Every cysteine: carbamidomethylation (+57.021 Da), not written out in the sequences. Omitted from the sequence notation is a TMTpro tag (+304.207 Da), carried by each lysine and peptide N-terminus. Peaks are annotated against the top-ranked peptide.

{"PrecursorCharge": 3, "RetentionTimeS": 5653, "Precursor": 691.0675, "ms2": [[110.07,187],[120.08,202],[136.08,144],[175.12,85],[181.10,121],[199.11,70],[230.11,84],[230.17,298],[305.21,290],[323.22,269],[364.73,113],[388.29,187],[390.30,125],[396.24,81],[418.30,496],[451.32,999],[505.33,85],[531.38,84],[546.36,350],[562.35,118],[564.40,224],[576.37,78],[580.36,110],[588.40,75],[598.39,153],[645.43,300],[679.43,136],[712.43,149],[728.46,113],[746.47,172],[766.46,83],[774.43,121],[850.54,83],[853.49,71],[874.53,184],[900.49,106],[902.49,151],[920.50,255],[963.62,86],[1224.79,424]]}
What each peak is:
- y1, 451.32
- b1, 418.30
- b2, 546.36
- b3, 645.43
- tag ion, 305.21
- imm(F), 120.08
- b5, 874.53
- b4, 746.47
- y2, 598.39
- y3, 712.43
- a1, 390.30
- int PT-H2O, 181.10
- b4-H2O, 728.46
- y5, 900.49
- int TQ, 230.11
- int PT, 199.11
Top candidate: LQVTQPTVGMNFK (0.99)
Modifications: only the fixed ones
Calculated mass: 2070.1793 Da
Precursor mass error: +0.7 ppm
Bonds covered: 9 of 12
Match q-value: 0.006
Source protein: Small ribosomal subunit protein eS17 (Rps17, P63276)
Position in protein: 117-129

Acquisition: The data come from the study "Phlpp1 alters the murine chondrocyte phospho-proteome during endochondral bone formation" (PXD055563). Taxon: Mus musculus. The study asks whether the phosphatases Phlpp1 and Phlpp2 regulate endochondral ossification and how their loss changes chondrocyte signaling. Chondrocytes from wild type, Phlpp1-/-, Phlpp2-/- and Phlpp1/2 double knockout mice were profiled by TMTpro-multiplexed total and phospho-proteomics, alongside transcriptomics. Sample details: material: chondrocytes; extract: total protein (unenriched); fraction: 06. The peptides come from proteins digested with trypsin. Data were collected on Orbitrap Fusion Lumos.